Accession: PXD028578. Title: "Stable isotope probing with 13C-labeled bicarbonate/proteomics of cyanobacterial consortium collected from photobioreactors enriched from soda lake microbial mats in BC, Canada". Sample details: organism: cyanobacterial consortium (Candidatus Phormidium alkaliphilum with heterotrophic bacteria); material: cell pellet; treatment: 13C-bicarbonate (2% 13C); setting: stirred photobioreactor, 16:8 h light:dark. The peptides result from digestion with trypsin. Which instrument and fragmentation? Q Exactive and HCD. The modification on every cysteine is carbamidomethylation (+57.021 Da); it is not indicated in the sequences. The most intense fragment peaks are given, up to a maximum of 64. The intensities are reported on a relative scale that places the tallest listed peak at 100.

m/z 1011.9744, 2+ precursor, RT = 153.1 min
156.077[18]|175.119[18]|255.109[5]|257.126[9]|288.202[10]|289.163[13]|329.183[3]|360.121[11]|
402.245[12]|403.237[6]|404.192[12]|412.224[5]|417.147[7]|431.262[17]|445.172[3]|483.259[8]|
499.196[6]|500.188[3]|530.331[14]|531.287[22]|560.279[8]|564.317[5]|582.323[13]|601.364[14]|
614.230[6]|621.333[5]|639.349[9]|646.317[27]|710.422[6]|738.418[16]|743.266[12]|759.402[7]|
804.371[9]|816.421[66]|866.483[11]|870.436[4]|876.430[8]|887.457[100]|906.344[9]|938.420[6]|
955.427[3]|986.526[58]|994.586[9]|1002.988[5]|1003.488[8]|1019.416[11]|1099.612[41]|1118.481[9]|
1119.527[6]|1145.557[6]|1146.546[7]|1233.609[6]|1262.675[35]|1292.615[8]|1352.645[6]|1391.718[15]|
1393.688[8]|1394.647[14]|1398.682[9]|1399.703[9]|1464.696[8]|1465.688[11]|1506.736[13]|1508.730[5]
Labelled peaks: y1 +R (175.119), y2 +N (289.163), y3 +I (402.245), y4 +E (531.287), y5 +D (646.317), y6 +I (759.402), y7 +G (816.421), y8 +A (887.457), y9 +V (986.526), y10 +L (1099.612), y11 +Y (1262.675), y12 +E (1391.718), y13 +D (1506.736), y8-NH3 (870.436), b4-H2O (255.109), b6-H2O (499.196), b7-H2O (614.230), b8-H2O (743.266), b10-H2O (1019.416), b11-H2O (1118.481), int. PM(+15.99)D (360.121), int. GPM(+15.99)D (417.147)
Top hit: GGTGPM(+15.99)DEYLVAGIDEINR (very strong)
Modified residues: oxidation on M6 | Precursor mass error: -1.1 ppm | Intensity explained: 58% | Bond coverage: 13 of 18 | Precursor neutral mass: 2021.934 Da | Stretches of unproven order: G1-M6